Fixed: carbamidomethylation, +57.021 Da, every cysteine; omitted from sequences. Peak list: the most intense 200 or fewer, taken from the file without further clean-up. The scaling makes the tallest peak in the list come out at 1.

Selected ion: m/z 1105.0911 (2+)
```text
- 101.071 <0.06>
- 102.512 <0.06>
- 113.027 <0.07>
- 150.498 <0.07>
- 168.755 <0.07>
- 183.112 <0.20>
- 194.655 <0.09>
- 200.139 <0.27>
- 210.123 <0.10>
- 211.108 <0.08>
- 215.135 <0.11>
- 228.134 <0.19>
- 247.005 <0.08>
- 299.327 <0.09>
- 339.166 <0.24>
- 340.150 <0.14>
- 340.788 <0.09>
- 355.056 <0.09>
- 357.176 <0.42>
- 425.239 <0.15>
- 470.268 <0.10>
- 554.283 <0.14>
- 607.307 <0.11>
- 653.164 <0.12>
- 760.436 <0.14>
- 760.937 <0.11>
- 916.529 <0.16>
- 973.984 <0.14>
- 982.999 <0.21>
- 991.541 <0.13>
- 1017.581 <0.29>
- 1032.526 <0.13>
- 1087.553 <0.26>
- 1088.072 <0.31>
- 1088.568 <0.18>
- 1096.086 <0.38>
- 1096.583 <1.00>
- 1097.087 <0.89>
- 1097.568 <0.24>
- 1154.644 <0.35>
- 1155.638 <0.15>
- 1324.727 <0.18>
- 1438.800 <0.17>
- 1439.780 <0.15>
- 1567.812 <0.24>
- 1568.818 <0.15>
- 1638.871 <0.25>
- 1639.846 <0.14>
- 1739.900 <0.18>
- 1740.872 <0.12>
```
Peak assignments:
101.071  a(1)
200.139  a(2)
210.123  b(2)-H2O
211.108  b(2)-NH3
228.134  b(2)
339.166  b(3)-H2O
340.150  b(3)-NH3
357.176  b(3)
470.268  b(4)
554.283  b(5)-NH3
760.436  y(7)
916.529  y(8)
973.984  b(18)-NH3++
982.999  y(18)-NH3++
991.541  y(18)++
1017.581  y(9)
1096.086  parent-H2O++
1096.583  parent-NH3++
1097.087  parent-NH3++ isotope
1154.644  y(10)
1155.638  y(10) isotope
1324.727  y(12)
1438.800  y(13)
1567.812  y(14)
1568.818  y(14) isotope
1638.871  y(15)
1739.900  y(16)
Possible identities: {"QVEITAENGLHTRPAAQFVK": "99%"}
Modifications: none; Intensity explained: 69%; Backbone bonds with an ion: 11 of 19; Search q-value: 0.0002; Species: Vibrio cholerae; Order not shown by the fragments: Q1-V2, G9-L10, P14-K20

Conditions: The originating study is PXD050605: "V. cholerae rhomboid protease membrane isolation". Taxonomy: Vibrio cholerae O1 biovar El Tor str. N16961. Sample details: strain: N16961; material: membrane fraction; fraction: gel band 10. Digestion: trypsin. Instrument for these spectra: Orbitrap Fusion Lumos.